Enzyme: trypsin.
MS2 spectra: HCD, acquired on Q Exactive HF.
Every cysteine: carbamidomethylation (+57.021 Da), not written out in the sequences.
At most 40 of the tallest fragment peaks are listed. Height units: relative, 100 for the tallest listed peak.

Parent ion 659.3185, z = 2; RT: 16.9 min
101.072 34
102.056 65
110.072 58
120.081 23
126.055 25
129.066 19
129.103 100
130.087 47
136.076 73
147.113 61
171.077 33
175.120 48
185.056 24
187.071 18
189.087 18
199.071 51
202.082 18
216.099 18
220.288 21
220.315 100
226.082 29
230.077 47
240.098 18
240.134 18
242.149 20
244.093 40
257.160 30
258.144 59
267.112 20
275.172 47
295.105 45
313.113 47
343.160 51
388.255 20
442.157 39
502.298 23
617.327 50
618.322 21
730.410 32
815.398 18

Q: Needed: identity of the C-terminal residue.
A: K, that is, lysine.

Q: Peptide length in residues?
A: Its length is 11 residues.

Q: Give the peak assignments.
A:
101.072  Q immonium
102.056  a1+
129.103  y1-H2O+
130.087  y1-NH3+
147.113  y1+
189.087  a2+
199.071  b2-H2O+
257.160  y2-H2O+
258.144  y2-NH3+
275.172  y2+
313.113  b3-H2O+
343.160  internal-IDN
388.255  y3+
442.157  b4-H2O+
502.298  y4+
617.327  y5+
730.410  y6+

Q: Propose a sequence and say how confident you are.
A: ESNEQIDNIQK
Reliability: secure, 99%
Next best: nothing close

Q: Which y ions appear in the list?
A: y1, y2, y3, y4, y5 and y6.

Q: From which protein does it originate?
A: Structural maintenance of chromosomes protein 1, putative (PF3D7_1130700, Q8II57), residues 1360 to 1370.

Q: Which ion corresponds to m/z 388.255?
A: You are looking at y3+ at m/z 388.255, which corresponds to the last 3 residues (IQK), charge 1+.